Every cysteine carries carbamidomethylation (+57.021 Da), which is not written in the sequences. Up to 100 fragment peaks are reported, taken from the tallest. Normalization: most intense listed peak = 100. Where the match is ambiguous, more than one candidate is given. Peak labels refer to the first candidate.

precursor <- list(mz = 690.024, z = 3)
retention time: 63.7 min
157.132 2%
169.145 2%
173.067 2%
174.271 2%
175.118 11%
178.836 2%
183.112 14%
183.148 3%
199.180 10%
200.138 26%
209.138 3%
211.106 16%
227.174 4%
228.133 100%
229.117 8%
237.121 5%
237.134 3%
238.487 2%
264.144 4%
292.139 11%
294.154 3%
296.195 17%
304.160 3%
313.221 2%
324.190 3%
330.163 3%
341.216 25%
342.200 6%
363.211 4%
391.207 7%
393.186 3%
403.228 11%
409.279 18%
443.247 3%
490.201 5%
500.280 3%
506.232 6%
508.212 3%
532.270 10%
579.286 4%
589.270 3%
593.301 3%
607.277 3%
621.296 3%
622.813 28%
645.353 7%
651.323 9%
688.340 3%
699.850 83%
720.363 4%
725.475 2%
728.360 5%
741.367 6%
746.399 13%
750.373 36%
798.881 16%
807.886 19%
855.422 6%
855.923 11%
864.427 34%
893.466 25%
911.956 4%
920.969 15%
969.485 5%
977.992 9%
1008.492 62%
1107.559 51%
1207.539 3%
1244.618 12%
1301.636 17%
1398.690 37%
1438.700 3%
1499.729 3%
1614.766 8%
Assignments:
- 175.118: y1 +R
- 304.160: y2 +E
- 403.228: y3 +V
- 532.270: y4 +E
- 645.353: y5 +I
- 746.399: y6 +T
- 893.466: y7 +F
- 1008.492: y8 +D
- 1107.559: y9 +V
- 1244.618: y10 +H
- 622.813: y10++
- 1301.636: y11 +G
- 651.323: y11++
- 1398.690: y12 +P
- 699.850: y12++
- 1499.729: y13 +T
- 750.373: y13++
- 1614.766: y14 +D
- 807.886: y14++
- 864.427: y15++ +I
- 920.969: y16++ +I
- 977.992: y17++ +N
- 228.133: b2 +IN
- 341.216: b3 +I
- 741.367: y13-H2O++
- 798.881: y14-H2O++
- 855.422: y15-H2O++
- 911.956: y16-H2O++
- 969.485: y17-NH3++
- 211.106: b2-NH3
- 324.190: b3-NH3
- 200.138: a2
- 313.221: a3
- 199.180: int. II-CO
- 209.138: int. HV-CO
- 227.174: int. II
- 229.117: int. ID
- 237.134: int. HV
- 292.139: int. PGH
- 294.154: int. GHV
- 330.163: int. IDT
- 342.200: int. IID
- 391.207: int. PGHV
- 393.186: int. TPGH
- 443.247: int. IIDT
- 506.232: int. PGHVD
- 855.923: y15-H2O++ 13C
First choice: INIIDTPGHVDFTIEVER
Estimated probability: 99%
Alternative assignments: none
Elemental formula: C92H146N24O30
Calculated mass: 2067.0637 Da
Cleavages seen: 17 of 17
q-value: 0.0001
Species: Mus musculus
Measured neutral mass: 2067.050 Da
Order not shown by the fragments: none

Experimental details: The sample was digested using trypsin. Mass spectrometer: Orbitrap Fusion Lumos. Fragmentation method: HCD.